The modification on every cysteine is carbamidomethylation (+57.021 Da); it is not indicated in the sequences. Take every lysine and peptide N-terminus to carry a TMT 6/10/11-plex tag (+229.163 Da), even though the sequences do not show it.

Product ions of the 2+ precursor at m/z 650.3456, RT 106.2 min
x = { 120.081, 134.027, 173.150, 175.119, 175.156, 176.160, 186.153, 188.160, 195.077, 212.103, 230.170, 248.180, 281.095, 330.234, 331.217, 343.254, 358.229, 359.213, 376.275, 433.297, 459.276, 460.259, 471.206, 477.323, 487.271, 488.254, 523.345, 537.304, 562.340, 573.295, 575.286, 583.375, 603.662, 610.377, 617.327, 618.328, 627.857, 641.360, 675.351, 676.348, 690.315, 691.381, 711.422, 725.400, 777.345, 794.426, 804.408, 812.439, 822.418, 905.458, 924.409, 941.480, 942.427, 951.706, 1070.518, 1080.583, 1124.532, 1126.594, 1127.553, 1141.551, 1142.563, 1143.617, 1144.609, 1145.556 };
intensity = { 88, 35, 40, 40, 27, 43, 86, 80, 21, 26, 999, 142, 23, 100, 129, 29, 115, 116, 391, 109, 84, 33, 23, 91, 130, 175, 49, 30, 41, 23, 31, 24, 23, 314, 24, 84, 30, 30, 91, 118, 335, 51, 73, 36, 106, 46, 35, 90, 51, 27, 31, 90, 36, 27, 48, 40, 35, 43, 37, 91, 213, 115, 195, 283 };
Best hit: EESDSFK - 99%
Mods: only the fixed ones; Molecular formula: C51[13C]8H92N10[15N]2O20; Calculated mass: 1298.6760 Da; Explained intensity: 49%; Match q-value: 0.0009; Protein's organism: Homo sapiens; Precursor neutral mass: 1298.677 Da
Ions assigned: 230.170 whole tag, 376.275 y1, 690.315 b4, 610.377 y3, 488.254 b2, 331.217 a1, 359.213 b1, 777.345 b5, 812.439 y5, 941.480 y6, 120.081 immonium F, 523.345 y2, 794.426 y5-H2O, 725.400 y4, 460.259 a2, 924.409 b6, 575.286 b3

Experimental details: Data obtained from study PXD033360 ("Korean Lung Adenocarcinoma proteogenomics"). The biological source of the sample is Homo sapiens. Recorded for this sample: material: lung tissue; clinical group: never-smoker lung adenocarcinoma without EGFR or ALK alteration; extract: tryptic peptides, high-pH reversed-phase fraction, global proteome; fraction: 14. The enzyme used for digestion was trypsin. Instrument used: Q Exactive. Fragmentation used: HCD.